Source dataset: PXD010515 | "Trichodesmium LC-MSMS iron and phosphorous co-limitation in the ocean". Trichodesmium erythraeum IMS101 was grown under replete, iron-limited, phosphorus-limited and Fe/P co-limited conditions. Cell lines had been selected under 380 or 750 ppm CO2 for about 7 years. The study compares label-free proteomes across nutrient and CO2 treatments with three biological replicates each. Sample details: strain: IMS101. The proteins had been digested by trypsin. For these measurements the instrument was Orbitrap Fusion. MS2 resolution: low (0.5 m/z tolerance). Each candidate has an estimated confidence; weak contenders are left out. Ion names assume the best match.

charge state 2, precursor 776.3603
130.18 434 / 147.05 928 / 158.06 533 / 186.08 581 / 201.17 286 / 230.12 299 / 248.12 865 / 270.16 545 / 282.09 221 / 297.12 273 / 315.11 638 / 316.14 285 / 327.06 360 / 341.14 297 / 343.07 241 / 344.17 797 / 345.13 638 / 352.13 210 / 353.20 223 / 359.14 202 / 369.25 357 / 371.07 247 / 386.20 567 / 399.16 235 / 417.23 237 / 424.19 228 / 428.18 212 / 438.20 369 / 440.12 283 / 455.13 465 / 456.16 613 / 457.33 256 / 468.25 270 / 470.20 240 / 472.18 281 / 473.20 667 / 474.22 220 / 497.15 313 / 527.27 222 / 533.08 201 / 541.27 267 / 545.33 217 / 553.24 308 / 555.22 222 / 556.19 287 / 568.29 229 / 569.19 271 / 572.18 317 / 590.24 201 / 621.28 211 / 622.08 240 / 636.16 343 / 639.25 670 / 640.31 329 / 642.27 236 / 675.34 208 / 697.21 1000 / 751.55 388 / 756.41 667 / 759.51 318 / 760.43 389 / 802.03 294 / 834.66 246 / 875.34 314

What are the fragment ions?
147.05 y1, 158.06 a2, 186.08 b2, 230.12 y2-H2O, 248.12 y2, 297.12 b3-H2O, 315.11 b3, 386.20 b4, 456.16 b5-NH3, 457.33 b5-NH3 M+1, 473.20 b5, 556.19 b6-H2O, 590.24 y5, 675.34 b7

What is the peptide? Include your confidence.
NAEASTTVSTVENTQ, 99%

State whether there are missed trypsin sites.
It has none.

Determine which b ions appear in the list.
b2, b3, b4, b5 and b7.